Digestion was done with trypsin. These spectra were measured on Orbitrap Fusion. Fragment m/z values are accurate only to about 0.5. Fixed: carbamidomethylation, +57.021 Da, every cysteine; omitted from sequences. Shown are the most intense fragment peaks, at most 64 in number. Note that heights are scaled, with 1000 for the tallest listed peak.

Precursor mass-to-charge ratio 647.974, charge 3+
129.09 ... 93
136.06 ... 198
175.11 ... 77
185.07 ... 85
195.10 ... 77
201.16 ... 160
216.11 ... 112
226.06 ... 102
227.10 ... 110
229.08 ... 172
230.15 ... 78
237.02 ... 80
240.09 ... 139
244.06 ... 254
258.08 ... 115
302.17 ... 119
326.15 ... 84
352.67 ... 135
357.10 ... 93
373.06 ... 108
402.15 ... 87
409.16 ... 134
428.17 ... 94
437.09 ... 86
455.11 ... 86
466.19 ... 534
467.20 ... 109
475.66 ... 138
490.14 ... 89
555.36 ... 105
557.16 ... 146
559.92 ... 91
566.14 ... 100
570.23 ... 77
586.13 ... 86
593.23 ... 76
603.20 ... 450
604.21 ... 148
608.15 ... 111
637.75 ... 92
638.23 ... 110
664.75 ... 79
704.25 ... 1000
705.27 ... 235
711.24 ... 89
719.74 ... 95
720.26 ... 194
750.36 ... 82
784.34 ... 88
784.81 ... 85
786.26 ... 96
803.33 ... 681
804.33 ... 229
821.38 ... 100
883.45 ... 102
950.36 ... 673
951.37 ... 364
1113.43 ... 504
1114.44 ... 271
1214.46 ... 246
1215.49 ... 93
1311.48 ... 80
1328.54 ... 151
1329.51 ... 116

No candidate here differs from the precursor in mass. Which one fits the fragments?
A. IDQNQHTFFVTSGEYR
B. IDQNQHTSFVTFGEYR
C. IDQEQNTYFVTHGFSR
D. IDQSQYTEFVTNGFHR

C
A count of matched b and y ions gives 7 for A, 7 for B, 19 for C and 5 for D.

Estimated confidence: 0.99
Assigned peaks: 136.06 = immonium Y; 175.11 = y1+; 229.08 = b2+; 244.06 = y2-H2O+; 302.17 = y5++; 352.67 = y6++; 357.10 = b3+; 402.15 = y7++; 409.16 = y3+; 466.19 = y4+; 467.20 = y4+ isotope; 475.66 = y8++; 557.16 = y9++; 570.23 = b9++; 586.13 = y5-NH3+ or a5+; 603.20 = y5+; 604.21 = y5+ isotope; 608.15 = y10++; 664.75 = y11++; 704.25 = y6+; 705.27 = y6+ isotope; 711.24 = b6-NH3+; 719.74 = y12-H2O++; 784.34 = y13-H2O++; 786.26 = y7-NH3+; 803.33 = y7+; 804.33 = y7+ isotope; 950.36 = y8+; 951.37 = y8+ isotope; 1113.43 = y9+; 1114.44 = y9+ isotope; 1214.46 = y10+; 1215.49 = y10+ isotope; 1311.48 = y11-NH3+ or a11+; 1328.54 = y11+; 1329.51 = y11+ isotope